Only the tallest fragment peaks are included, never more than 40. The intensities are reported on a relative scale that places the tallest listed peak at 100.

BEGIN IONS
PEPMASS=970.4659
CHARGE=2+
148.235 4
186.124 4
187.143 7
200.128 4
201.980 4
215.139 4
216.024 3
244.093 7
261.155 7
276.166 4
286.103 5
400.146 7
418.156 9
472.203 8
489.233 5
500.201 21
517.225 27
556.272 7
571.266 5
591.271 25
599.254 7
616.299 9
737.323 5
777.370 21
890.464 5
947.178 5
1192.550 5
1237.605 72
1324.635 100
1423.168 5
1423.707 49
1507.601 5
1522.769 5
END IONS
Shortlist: {"SSENVVSPSYLSVSAD[Carbamidomethyl]NK": "40%"}
Precursor neutral mass: 1938.917 Da
Fragment matches: y12 at 1324.64; y11 at 1237.61; y13 at 1423.71; b5 at 517.23; y5 at 591.27; b5-NH3 at 500.20; y7 at 777.37; b6 at 616.30; b4 at 418.16; b4-H2O at 400.15; y2 at 261.16; internal-EN at 244.09; b3-H2O at 286.10; y14 at 1522.77; y8 at 890.46; a5 at 489.23

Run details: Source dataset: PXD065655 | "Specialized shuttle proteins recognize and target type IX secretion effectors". This sample is of Flavobacterium johnsoniae origin. The protease here was trypsin. MS used: Q Exactive Plus. The software merged each recognised isotope cluster into one peak at charge 1.